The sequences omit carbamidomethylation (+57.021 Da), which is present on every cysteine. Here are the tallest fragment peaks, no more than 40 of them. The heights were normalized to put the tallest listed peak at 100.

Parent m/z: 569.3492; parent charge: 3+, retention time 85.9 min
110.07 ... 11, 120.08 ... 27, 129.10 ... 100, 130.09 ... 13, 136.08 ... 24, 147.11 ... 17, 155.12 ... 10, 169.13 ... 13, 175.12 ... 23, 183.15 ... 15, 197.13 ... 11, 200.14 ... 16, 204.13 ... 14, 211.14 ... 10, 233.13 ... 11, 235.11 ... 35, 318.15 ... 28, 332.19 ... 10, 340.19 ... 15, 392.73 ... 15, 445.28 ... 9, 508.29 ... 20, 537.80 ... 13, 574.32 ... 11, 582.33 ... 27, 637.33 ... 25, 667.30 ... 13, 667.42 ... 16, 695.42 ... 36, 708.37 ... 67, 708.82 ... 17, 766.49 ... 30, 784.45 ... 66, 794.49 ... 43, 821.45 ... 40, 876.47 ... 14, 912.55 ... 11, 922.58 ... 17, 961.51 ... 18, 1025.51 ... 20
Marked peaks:
y1: 147.11
y2: 204.13
y3: 332.19
y4: 445.28
y5: 574.32
y7: 784.45
y7²⁺: 392.73
y8: 912.55
b6: 582.33
b7: 695.42
b8: 794.49
b9: 922.58
y1-H2O: 129.10
y1-NH3: 130.09
a7: 667.42
a8: 766.49
internal-PLE: 340.19
Best match: GRPAVTIVKPLEIQGK - high
Calculated monoisotopic mass: 1705.0250 Da
Mass error: +0.4 ppm
Explained intensity: 48%
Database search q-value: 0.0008
Order taken from the database: G1-T6, P10-L11

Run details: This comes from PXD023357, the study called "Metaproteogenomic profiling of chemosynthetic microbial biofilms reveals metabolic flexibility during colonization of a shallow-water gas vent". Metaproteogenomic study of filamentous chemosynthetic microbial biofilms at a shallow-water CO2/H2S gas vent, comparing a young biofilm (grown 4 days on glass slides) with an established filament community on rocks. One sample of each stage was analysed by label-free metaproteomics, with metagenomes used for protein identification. The sample: organism: microbial mat metagenome (Epsilon- and Gammaproteobacteria); material: filamentous microbial biofilm; setting: shallow-water marine gas vent, about 3 m depth; extract: total protein, Laemmli buffer and urea, in-gel trypsin digest; method: label-free nanoLC-MS/MS, C18, Q Exactive HF, data-dependent acquisition. The protein sample was treated with trypsin for digestion.